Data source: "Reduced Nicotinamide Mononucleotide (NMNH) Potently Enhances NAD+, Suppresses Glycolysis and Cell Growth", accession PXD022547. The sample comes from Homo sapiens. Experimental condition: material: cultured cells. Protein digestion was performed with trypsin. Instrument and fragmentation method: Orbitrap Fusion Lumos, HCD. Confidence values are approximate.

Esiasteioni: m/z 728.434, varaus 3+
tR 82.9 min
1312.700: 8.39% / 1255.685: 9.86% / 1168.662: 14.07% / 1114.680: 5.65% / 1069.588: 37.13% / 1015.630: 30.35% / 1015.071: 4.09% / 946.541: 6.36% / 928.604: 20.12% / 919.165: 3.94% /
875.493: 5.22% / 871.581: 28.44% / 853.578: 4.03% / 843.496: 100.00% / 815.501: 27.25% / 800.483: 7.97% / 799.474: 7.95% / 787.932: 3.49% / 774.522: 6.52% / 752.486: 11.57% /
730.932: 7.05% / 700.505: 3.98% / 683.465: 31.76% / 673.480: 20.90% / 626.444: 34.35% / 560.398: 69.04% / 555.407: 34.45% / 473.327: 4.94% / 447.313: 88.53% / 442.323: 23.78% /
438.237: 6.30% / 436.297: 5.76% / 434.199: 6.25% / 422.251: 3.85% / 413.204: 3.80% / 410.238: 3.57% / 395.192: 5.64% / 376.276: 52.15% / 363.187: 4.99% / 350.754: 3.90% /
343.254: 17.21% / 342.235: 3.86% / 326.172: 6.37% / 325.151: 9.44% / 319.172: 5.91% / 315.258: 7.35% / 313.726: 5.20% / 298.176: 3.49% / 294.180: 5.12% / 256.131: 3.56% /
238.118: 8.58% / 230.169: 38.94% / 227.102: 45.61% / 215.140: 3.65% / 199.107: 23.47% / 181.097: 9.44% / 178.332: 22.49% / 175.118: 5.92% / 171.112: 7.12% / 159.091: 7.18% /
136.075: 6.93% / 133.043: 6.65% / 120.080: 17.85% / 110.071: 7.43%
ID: [+229.1629]-IVLAGC[+57.0215]PEVSGPTLLAK[+229.1629] (prob. 99%)
Mods: a TMT 6/10/11-plex tag on the N-terminus, carbamidomethylation on C6 and a TMT 6/10/11-plex tag on K17 | Formula: C93[13C]8H173N21[15N]2O27S | Cleavages seen: 15 of 16 | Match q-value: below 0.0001 | Observed mass: 2182.280 Da | Residues whose order the peaks leave open: P7-E8
Interpreted peaks: b6 at 843.496; y2 at 447.313; y3 at 560.398; y1 at 376.276; PE internal at 227.102; whole tag at 230.169; b8 at 1069.588; b3 at 555.407; b4 at 626.444; b5 at 683.465; y8 at 1015.630; y6 at 871.581; a6 at 815.501; b2 at 442.323; PT internal at 199.107; y4 at 673.480; y7 at 928.604; b1 at 343.254; b9 at 1168.662; b10 at 1255.685; PT-H2O internal at 181.097; GPT-H2O internal at 238.118; a1 at 315.258; PT-CO internal at 171.112; imm C(cam) at 133.043; y5 at 774.522; PEV internal at 326.172; y6++ at 436.297; y6-H2O at 853.578; PEVS internal at 413.204; TL internal at 215.140; GPT internal at 256.131